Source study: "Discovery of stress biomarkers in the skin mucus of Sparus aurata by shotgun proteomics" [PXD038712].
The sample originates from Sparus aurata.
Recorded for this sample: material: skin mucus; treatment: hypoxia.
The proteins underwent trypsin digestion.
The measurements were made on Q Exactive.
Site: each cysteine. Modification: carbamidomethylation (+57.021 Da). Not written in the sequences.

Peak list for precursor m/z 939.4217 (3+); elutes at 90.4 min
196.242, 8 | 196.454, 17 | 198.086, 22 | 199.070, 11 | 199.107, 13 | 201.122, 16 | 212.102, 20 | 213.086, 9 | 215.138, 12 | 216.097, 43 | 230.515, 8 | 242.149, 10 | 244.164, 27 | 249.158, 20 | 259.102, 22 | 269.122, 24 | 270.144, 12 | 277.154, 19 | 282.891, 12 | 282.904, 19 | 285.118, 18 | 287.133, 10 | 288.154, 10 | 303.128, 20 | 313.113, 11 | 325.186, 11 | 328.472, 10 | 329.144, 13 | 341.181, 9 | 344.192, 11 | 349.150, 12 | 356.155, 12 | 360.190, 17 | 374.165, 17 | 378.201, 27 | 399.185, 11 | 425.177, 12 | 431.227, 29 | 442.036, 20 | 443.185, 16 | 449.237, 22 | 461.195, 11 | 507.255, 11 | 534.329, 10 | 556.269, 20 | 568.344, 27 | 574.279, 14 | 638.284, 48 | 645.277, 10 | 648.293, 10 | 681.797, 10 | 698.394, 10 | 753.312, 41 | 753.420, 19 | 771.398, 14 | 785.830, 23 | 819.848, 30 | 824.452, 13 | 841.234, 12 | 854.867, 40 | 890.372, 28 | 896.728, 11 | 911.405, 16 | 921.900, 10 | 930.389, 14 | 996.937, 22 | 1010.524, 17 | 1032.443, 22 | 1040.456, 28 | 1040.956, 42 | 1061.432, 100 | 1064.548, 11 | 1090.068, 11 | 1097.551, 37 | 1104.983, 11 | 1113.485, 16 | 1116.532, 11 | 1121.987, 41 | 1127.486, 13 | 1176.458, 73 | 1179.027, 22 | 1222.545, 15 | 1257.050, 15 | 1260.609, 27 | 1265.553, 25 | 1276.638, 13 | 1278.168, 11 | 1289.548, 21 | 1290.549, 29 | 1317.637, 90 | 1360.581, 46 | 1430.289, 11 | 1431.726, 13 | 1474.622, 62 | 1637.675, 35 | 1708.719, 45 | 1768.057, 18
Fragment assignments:
SQ-H2O internal	198.086
SL internal	201.122
SQ internal	216.097
GIA internal	242.149
LY-CO internal	249.158
SNG internal	259.102
b3-H2O	269.122
SSL-H2O internal	270.144
LY internal	277.154
SQS-H2O internal	285.118
b3	287.133
SSL internal	288.154
SQS internal	303.128
AYN internal	349.150
b4-H2O	356.155
b4	374.165
b5-H2O	443.185
b5	461.195
b6-H2O	556.269
b6	574.279
y5	638.284
y11++	645.277
y6	753.312
y15++	854.867
y7	890.372
y16++	911.405
y18++	996.937
y19++	1040.456
y19++ isotope	1040.956
y9	1061.432
y20++	1121.987
y10	1176.458
y23-NH3++	1257.050
y23++	1265.553
y11	1289.548
y11 isotope	1290.549
y12	1360.581
y13	1474.622
y14	1637.675
y15	1708.719
Proposed peptide: ASQSSLYSNGIAYNAIDGNHDSNFDR - very strong
Modified residues: none
Calculated mass: 2815.2434 Da
Error: -0.0 ppm
Bonds covered: 17 of 25
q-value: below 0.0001